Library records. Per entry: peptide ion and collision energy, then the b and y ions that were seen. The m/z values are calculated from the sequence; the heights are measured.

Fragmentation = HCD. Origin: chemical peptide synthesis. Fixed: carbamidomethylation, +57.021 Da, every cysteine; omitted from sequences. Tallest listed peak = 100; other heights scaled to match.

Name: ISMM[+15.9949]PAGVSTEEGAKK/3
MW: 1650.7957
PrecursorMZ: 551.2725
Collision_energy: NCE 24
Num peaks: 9
201.123 19 b2
425.219 10 y8++
479.199 10 b4
587.309 71 y12++
660.827 38 y13++
726.347 62 y14++
769.863 100 y15++
849.431 10 y8
1173.611 10 y12

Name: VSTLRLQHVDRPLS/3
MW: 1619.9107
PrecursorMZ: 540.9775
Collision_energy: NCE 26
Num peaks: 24
106.050 2 y1
110.071 6 immonium H
187.108 18 b2
316.187 1 y3
399.745 4 b7++
412.225 15 y7++
468.275 33 b8++
472.288 5 y4
517.809 16 b9++
532.796 3 y9++
557.341 2 b5
575.322 3 b10++
587.315 27 y5
610.847 6 y10++
653.373 2 b11++
667.389 14 y11++
670.425 2 b6
686.383 20 y6
717.912 76 y12++
758.441 4 b13++
761.428 100 y13++
798.483 12 b7
823.442 6 y7
935.542 2 b8

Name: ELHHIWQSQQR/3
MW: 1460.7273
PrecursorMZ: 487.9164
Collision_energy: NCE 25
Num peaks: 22
175.119 6 y1
243.134 4 b2
259.638 5 y4++
303.178 11 y2
315.672 2 b5++
323.667 5 y5++
380.193 6 b3
408.711 10 b6++
416.707 13 y6++
431.236 18 y3
472.741 16 b7++
473.249 9 y7++
516.257 3 b8++
517.252 14 b4
518.268 100 y4
541.778 14 y8++
610.308 44 y9++
646.327 62 y5
666.850 4 y10++
816.415 8 b6
832.406 13 y6
945.490 4 y7

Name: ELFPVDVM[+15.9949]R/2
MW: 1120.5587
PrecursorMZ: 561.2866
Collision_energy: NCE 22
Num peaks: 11
175.119 1 y1
243.134 45 b2
322.154 2 y2
366.689 99 y6++
390.202 24 b3
421.223 3 y3
440.223 71 y7++
536.250 12 y4
635.318 5 y5
732.371 100 y6
879.439 15 y7

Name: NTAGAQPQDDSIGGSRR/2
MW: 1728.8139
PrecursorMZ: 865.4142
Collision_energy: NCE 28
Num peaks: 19
175.119 15 y1
216.098 8 b2
287.135 2 b3
344.156 3 b4
415.194 9 b5
424.223 2 y8++
543.252 40 b6
594.292 17 y11++
658.321 7 y12++
693.840 4 y13++
722.350 13 y14++
732.411 100 y7
757.869 12 y15++
808.393 4 y16++
847.438 95 y8
883.390 44 b9
998.417 41 b10
1187.576 16 y11
1555.710 4 b16

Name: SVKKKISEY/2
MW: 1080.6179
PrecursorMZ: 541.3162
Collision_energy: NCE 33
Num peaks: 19
182.081 35 y1
187.108 27 b2
311.124 6 y2
315.203 2 b3
342.742 2 b6++
386.258 5 b7++
398.156 8 y3
443.298 8 b4
448.266 100 y7++
450.779 86 b8++
497.800 18 y8++
511.240 3 y4
571.393 10 b5
639.335 26 y5
684.477 23 b6
767.430 67 y6
771.509 12 b7
895.525 82 y7
900.551 13 b8